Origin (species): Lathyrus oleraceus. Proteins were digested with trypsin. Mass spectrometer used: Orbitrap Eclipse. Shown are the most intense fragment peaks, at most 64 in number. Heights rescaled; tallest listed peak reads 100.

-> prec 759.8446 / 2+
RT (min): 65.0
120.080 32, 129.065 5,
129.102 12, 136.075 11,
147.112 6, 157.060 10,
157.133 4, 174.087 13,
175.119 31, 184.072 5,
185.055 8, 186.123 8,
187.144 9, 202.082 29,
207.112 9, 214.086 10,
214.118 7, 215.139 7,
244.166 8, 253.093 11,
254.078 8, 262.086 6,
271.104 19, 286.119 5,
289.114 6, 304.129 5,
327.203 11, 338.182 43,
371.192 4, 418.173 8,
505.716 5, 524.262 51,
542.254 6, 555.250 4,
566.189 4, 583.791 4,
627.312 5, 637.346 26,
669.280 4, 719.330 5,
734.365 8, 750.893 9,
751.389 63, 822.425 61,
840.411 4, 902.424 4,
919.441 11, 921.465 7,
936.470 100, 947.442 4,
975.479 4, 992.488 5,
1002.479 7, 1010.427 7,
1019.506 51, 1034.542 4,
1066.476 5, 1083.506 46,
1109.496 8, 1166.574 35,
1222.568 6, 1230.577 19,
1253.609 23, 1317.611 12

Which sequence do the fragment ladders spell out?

The precursor m/z of 759.8446 at charge 2+ translates to a neutral mass of 1517.675 Da.

The y-ion series, read from the C-terminus, with a start of 19.018 (water plus a proton):
y1 175.119: +156.101 = R
y2 338.182: +163.063 = Y
y3 524.262: +186.080 = W
y4 637.346: +113.084 = L/I
y5 751.389: +114.043 = N
y6 822.425: +71.036 = A
y7 936.470: +114.045 = N
y8 1083.506: +147.036 = M(+15.99)
y9 1230.577: +147.071 = F
y10 1317.611: +87.034 = S
Final y -> MH+: 201.07 = a gap (could be N + S, in either order)

From a start of one proton (1.007), the b ions read from the N-terminal end:
b2 202.082: +201.075 = a gap (could be N + S, in either order)
b3 289.114: +87.032 = S

So far the sequence reads <201.075>SFM(+15.99)NANLWYR, with masses in place of the unread parts. Mass does not tell L from I, so L stands for either.

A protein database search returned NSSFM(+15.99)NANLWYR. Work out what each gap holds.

201.075 = NS (calculated 201.075)
Peptide mass: 1517.672 Da (calculated).

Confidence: 99%
Peak labels:
imm F 120.08
imm Y 136.08
a(2) 174.09
y(1) 175.12
b(2)-18 184.07
b(2)-17 185.06
b(2) 202.08
internal M(+15.99)N 262.09
b(3)-18 271.10
b(3) 289.11
y(2) 338.18
b(4)-18 418.17
y(3) 524.26
y(8)^2 542.25
b(5)-17 566.19
y(4) 637.35
y(5)-17 734.37
y(5) 751.39
y(6) 822.43
y(7)-17 919.44
y(7) 936.47
y(8)-64 1019.51
y(8)-17 1066.48
y(8) 1083.51
y(9)-64 1166.57
y(9) 1230.58
y(10)-64 1253.61
y(10) 1317.61